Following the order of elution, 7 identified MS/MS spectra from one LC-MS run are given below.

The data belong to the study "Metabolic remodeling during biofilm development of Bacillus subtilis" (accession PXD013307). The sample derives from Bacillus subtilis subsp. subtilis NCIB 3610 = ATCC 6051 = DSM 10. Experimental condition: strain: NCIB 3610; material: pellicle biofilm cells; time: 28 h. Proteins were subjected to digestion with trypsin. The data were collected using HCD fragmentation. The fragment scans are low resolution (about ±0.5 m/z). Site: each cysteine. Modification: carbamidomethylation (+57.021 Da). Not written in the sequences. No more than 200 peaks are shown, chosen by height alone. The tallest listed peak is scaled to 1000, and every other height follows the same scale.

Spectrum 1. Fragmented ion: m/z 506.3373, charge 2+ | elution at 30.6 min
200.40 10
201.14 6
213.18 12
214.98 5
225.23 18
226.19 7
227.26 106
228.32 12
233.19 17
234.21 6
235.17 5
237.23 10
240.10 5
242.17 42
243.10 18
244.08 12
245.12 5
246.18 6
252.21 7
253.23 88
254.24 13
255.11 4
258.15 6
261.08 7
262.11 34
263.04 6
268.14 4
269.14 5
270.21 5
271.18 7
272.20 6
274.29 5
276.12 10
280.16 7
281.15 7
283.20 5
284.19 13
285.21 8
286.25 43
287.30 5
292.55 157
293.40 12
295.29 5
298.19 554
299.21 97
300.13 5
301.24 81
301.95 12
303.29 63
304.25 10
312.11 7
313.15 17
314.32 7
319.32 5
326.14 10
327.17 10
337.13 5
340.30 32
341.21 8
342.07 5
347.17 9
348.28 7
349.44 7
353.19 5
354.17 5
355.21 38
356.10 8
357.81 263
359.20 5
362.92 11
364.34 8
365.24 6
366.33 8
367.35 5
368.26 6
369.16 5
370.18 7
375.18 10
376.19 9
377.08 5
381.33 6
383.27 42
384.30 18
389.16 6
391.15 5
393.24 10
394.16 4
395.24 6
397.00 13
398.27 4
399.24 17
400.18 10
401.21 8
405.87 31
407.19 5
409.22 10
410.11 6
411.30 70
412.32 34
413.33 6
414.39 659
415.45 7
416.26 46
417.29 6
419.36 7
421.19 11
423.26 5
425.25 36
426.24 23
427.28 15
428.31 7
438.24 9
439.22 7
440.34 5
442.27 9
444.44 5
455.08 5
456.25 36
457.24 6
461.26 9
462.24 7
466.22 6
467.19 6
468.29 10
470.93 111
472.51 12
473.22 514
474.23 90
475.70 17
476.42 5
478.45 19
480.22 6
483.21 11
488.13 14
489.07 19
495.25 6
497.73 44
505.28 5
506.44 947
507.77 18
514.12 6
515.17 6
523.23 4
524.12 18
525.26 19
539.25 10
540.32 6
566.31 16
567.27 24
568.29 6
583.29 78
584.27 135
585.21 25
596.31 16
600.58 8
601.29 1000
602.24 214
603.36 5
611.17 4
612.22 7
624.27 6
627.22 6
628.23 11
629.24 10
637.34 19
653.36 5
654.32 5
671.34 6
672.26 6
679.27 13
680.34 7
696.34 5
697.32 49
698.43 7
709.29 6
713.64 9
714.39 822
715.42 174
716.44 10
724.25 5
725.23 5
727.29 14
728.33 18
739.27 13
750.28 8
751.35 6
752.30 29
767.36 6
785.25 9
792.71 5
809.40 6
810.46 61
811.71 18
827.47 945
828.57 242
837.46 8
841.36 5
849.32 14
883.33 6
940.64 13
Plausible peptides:
* AILIQGIKR, 99%
Fragment annotation:
286.25: y2-NH3
298.19: b3
301.24: y5(2+)
303.29: y2
357.81: y6(2+)
383.27: a4
411.30: b4
414.39: y7(2+)
416.26: y3
417.29: y3 M+1
456.25: y4-NH3
457.24: y4-NH3 M+1
470.93: y8(2+)
473.22: y4
474.23: y4 M+1
583.29: y5-H2O
584.27: y5-NH3
585.21: y5-NH3 M+1
601.29: y5
602.24: y5 M+1
697.32: y6-NH3
698.43: y6-NH3 M+1
714.39: y6
715.42: y6 M+1
810.46: y7-NH3
827.47: y7
828.57: y7 M+1

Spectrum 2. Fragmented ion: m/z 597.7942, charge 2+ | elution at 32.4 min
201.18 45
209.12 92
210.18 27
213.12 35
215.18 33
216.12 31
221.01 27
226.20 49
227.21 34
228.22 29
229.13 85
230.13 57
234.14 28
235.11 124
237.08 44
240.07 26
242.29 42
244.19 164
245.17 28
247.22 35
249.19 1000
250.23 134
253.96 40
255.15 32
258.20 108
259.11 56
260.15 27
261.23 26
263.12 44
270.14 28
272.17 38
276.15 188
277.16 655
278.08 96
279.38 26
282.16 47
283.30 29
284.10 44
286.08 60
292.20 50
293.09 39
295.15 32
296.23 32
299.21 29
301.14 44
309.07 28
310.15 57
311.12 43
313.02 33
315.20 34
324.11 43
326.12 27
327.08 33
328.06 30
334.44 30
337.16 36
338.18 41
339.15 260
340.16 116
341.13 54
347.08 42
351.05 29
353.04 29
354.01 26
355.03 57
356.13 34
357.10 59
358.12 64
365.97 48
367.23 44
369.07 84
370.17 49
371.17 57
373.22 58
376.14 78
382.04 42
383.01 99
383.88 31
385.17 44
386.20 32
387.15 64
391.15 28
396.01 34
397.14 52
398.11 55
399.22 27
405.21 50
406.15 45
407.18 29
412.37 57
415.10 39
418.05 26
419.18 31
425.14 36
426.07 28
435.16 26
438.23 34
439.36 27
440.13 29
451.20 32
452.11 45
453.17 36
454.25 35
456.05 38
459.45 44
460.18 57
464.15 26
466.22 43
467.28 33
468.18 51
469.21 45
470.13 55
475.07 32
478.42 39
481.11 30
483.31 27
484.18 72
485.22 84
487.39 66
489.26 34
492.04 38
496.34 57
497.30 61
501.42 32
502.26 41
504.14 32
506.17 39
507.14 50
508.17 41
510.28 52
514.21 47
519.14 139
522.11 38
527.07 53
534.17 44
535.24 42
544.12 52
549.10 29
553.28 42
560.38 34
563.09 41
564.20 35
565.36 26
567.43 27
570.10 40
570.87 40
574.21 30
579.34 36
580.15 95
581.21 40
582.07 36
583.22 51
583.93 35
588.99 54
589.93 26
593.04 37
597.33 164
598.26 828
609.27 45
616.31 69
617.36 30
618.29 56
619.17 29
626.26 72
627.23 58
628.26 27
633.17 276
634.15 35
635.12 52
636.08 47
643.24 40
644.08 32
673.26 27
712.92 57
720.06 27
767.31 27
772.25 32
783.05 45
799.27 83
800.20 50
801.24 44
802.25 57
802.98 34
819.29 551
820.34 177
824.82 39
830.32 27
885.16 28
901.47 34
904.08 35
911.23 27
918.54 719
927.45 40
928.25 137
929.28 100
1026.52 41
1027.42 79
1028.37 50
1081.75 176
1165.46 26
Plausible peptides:
* LYVWNNEEK, 99%
Fragment annotation:
249.19: a2
258.20: y2-H2O
276.15: y2
277.16: b2
405.21: y3
519.14: y4
633.17: y5
634.15: y5 M+1
819.29: y6
820.34: y6 M+1
918.54: y7

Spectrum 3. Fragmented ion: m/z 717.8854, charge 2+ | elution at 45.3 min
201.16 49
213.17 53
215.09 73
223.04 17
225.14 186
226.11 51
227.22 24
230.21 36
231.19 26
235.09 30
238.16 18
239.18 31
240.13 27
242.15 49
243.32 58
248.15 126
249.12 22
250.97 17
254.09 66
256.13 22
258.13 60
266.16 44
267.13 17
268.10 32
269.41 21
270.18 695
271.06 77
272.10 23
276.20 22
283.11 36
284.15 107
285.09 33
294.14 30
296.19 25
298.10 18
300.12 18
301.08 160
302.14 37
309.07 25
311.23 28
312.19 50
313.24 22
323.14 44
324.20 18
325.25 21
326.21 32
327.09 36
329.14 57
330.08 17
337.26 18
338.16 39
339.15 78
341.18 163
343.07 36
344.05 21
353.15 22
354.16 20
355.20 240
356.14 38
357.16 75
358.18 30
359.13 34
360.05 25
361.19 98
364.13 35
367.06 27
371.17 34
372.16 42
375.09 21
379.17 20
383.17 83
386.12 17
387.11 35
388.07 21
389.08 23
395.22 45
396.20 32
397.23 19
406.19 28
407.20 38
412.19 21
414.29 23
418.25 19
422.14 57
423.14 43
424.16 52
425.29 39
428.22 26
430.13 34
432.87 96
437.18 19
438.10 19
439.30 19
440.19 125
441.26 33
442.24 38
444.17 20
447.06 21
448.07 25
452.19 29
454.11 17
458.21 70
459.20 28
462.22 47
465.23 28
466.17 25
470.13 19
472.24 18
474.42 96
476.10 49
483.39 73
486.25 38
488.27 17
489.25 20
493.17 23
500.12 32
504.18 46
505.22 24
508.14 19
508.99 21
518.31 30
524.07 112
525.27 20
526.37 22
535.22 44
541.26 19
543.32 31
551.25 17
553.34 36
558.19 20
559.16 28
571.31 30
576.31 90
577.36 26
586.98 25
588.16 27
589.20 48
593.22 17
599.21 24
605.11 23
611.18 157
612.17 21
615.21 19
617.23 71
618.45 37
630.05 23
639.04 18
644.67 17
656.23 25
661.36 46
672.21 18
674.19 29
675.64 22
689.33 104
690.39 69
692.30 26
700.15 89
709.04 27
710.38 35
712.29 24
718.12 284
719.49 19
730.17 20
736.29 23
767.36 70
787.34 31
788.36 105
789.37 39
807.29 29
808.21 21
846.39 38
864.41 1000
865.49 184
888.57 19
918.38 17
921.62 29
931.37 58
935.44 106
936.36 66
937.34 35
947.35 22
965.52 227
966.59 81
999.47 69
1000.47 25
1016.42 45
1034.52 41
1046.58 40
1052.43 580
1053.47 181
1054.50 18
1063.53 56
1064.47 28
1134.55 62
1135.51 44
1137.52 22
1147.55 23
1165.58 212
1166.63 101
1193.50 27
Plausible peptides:
* NGEAQFVINTLTK, 90%
Fragment annotation:
248.15: y2
284.15: b3-NH3
301.08: b3
355.20: b4-NH3
356.14: b4-NH3 M+1
361.19: y3
372.16: b4
462.22: y4
500.12: b5
576.31: y5
577.36: y5 M+1
689.33: y6
788.36: y7
789.37: y7 M+1
935.44: y8
936.36: y8 M+1
1063.53: y9
1064.47: y9 M+1

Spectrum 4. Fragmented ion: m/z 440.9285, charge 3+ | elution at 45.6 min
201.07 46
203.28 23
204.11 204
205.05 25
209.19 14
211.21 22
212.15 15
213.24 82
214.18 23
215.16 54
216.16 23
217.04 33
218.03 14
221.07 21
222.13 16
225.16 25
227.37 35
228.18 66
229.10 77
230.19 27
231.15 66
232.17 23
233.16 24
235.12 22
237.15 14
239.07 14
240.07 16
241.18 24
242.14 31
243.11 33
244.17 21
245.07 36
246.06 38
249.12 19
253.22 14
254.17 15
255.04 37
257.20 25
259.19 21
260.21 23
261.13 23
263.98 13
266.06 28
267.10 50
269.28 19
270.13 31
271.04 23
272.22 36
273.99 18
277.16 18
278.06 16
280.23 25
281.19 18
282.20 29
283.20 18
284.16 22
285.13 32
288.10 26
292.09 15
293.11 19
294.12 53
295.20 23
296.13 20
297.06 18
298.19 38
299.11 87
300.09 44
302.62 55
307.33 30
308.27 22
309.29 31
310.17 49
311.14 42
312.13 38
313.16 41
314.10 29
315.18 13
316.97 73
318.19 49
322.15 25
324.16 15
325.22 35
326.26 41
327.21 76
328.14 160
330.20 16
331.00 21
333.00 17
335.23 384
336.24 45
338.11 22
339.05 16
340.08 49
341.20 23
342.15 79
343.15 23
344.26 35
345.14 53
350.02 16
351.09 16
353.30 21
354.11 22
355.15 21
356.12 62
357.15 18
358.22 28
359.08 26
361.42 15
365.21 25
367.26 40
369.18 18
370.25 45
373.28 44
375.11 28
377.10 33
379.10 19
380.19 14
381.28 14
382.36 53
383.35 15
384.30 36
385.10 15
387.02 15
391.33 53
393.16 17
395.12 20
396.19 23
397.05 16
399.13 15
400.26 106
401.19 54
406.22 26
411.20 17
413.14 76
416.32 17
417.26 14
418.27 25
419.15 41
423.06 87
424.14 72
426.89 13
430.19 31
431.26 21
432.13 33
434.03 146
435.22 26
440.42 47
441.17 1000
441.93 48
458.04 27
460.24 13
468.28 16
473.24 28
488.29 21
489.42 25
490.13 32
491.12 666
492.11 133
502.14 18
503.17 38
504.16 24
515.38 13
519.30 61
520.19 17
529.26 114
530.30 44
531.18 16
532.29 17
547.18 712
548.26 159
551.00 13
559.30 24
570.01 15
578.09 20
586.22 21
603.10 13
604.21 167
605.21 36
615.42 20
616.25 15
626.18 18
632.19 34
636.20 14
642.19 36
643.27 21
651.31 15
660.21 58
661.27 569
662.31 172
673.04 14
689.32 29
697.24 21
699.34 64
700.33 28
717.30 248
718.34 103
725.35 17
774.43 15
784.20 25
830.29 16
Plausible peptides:
* KTIGFIGLGVMGK, 99%
Fragment annotation:
204.11: y2
316.97: y3-H2O
335.23: y3
400.26: b4
434.03: y4
435.22: y4 M+1
491.12: y5
492.11: y5 M+1
529.26: b5-H2O
530.30: b5-H2O M+1
547.18: b5
548.26: b5 M+1
604.21: y6
605.21: y6 M+1
660.21: b6
661.27: y7
662.31: y7 M+1
699.34: b7-H2O
717.30: b7
718.34: b7 M+1

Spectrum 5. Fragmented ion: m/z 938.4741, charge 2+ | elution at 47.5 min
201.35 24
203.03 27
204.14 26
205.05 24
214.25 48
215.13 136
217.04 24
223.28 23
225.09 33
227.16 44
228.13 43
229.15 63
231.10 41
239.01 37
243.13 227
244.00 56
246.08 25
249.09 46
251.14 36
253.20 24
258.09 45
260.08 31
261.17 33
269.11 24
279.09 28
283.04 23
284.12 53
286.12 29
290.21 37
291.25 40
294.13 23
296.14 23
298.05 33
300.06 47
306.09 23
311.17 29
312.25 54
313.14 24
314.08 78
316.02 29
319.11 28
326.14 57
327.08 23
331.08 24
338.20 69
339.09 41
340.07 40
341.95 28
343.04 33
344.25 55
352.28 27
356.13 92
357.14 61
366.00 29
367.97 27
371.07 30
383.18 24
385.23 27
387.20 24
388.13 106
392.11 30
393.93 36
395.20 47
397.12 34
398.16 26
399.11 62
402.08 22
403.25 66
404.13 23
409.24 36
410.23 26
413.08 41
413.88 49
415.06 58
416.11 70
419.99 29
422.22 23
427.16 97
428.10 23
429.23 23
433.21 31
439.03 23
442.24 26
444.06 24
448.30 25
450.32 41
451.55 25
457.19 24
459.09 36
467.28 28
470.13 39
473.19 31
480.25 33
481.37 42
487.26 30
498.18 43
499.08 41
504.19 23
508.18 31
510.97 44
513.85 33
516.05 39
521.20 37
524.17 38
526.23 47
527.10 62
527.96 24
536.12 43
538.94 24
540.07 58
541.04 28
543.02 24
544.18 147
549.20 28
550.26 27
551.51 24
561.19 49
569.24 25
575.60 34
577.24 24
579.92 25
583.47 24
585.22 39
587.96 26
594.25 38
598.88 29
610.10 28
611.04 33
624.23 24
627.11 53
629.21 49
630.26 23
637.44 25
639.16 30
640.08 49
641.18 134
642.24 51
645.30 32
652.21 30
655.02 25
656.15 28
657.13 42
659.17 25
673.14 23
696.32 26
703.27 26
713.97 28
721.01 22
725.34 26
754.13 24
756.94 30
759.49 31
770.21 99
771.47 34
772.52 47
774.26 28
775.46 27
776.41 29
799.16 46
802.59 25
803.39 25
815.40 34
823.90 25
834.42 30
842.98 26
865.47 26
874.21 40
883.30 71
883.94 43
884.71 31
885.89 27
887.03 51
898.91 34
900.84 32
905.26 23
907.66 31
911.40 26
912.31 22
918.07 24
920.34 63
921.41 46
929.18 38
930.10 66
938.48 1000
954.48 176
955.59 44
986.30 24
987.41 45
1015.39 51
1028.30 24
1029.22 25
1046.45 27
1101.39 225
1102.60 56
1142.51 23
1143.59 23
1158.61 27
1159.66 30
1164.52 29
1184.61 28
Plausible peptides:
* GFGGNQITFALETHLDR, 99%
Fragment annotation:
415.06: b5-H2O
416.11: b5-NH3
540.07: y4
541.04: y4 M+1
561.19: b6
641.18: y5
642.24: y5 M+1
656.15: b7-H2O
657.13: b7-NH3
770.21: y6
883.30: y7
905.26: b9-NH3
954.48: y8
955.59: y8 M+1
1101.39: y9

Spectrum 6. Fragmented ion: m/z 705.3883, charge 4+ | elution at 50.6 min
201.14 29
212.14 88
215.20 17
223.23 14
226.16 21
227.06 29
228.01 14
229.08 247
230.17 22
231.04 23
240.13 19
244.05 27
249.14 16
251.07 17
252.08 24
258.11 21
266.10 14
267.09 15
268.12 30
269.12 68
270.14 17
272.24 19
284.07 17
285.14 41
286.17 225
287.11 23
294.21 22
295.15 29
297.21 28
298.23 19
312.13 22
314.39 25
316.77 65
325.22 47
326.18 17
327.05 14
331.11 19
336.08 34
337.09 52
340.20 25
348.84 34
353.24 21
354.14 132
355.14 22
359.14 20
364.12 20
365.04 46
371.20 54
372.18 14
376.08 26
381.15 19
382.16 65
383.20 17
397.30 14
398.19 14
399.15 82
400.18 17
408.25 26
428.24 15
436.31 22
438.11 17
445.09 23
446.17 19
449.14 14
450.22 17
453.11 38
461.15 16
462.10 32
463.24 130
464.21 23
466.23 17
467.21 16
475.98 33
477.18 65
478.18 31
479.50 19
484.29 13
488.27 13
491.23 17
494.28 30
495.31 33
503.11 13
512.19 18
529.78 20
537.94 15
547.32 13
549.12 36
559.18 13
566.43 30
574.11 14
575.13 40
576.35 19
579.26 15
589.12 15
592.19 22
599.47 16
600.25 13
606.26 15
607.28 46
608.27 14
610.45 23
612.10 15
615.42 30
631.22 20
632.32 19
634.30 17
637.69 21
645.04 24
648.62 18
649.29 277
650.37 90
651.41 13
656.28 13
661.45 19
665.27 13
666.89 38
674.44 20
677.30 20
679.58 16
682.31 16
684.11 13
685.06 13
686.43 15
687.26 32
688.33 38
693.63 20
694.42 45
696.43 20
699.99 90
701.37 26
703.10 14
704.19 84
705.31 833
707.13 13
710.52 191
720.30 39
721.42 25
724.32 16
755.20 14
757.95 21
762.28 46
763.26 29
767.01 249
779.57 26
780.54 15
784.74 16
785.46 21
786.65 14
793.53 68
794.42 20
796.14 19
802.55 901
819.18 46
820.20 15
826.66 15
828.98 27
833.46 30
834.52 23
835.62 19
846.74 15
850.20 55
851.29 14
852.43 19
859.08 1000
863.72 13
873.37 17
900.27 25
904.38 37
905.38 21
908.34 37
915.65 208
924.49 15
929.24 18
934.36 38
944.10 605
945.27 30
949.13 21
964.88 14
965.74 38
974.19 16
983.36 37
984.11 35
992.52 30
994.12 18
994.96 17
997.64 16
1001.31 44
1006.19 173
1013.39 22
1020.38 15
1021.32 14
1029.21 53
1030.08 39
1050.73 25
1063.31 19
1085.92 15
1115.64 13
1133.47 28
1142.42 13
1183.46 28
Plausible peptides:
* SLGVHLILATQKPGGIIDDQIWSNSR, 99%
Fragment annotation:
201.14: b2
258.11: b3
463.24: y4
464.21: y4 M+1
494.28: b5
607.28: b6
608.27: b6 M+1
649.29: y5
650.37: y5 M+1
833.46: b8

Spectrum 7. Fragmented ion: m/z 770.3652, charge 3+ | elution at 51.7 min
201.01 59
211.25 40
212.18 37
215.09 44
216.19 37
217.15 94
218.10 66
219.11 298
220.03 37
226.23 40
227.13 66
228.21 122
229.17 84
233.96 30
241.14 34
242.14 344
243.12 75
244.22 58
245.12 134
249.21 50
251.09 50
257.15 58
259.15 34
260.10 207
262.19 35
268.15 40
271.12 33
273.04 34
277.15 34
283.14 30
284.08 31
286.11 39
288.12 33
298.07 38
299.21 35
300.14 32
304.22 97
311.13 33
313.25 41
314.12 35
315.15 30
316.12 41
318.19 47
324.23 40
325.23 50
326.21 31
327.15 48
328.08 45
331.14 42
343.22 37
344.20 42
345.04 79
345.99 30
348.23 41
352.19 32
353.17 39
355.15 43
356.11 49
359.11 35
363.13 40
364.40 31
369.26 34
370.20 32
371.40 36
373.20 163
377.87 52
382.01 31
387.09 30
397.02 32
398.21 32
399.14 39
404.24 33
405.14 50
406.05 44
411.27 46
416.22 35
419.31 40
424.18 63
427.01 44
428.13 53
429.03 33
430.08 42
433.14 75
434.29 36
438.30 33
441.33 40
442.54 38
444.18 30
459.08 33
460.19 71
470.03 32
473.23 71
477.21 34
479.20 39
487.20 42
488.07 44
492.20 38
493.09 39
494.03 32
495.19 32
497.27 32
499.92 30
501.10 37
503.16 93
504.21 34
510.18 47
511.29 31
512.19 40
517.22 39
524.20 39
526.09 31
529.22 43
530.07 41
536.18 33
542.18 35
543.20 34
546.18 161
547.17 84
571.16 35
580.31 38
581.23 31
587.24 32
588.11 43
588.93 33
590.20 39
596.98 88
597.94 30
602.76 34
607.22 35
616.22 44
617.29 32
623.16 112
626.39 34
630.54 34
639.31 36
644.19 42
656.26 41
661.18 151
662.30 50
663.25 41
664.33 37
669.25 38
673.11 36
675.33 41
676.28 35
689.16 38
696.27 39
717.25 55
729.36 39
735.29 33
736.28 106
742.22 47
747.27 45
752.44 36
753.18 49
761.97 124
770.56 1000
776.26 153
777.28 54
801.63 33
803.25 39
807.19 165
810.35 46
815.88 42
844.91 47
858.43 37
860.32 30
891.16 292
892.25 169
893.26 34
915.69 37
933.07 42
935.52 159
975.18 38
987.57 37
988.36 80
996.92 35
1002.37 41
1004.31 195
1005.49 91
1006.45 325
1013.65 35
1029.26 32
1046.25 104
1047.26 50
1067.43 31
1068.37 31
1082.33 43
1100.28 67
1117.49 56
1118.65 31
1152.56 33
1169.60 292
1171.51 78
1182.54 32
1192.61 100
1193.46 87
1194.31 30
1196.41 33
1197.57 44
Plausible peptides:
* FAVQMIHSYDLLDDDLEER, 99%
Fragment annotation:
219.11: b2
304.22: y2
318.19: b3
433.14: y3
546.18: y4
661.18: y5
662.30: y5 M+1
776.26: y6
777.28: y6 M+1
891.16: y7
892.25: y7 M+1
1004.31: y8
1005.49: y8 M+1
1046.25: y17(2+)
1117.49: y9
1118.65: y9 M+1